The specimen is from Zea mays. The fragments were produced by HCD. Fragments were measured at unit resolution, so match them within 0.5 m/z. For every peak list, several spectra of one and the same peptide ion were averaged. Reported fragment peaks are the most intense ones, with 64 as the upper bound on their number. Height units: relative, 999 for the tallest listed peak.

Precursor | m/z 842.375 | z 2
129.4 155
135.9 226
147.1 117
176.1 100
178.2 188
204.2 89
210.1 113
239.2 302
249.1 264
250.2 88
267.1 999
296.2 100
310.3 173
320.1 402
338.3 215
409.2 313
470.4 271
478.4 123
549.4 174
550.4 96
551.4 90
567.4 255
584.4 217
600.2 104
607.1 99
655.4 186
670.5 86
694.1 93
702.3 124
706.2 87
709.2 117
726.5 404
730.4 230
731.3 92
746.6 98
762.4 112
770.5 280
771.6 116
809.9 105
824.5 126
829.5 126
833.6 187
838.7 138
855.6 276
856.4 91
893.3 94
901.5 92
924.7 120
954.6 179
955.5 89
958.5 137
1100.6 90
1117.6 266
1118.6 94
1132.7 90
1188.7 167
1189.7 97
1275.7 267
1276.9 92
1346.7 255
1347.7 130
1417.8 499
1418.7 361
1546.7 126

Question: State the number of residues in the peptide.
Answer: It contains 15 residues.

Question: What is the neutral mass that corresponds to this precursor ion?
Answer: By the relation M = (m/z − 1.00728) × 2, M is 1682.735 Da.

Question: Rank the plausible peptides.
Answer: HEAASAYVEAANC(+57.02)YK (99%)

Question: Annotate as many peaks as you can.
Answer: y1 at 147.1, y2 at 310.3, y3 at 470.4, y4 at 584.4, y5 at 655.4, y6 at 726.5, y7 at 855.6, y8 at 954.6, y9 at 1117.6, y10 at 1188.7, y11 at 1275.7, y12 at 1346.7, y13 at 1417.8, y14 at 1546.7, b2 at 267.1, b3 at 338.3, b4 at 409.2, b6 at 567.4, b7 at 730.4, b8 at 829.5, b9 at 958.5, b11 at 1100.6, b3-H2O at 320.1, b6-H2O at 549.4, a2 at 239.2, parent-H2O²⁺ at 833.6, b7 13C at 731.3, y7 13C at 856.4, y8 13C at 955.5, y9 13C at 1118.6, y10 13C at 1189.7, y11 13C at 1276.9, y12 13C at 1347.7, y13 13C at 1418.7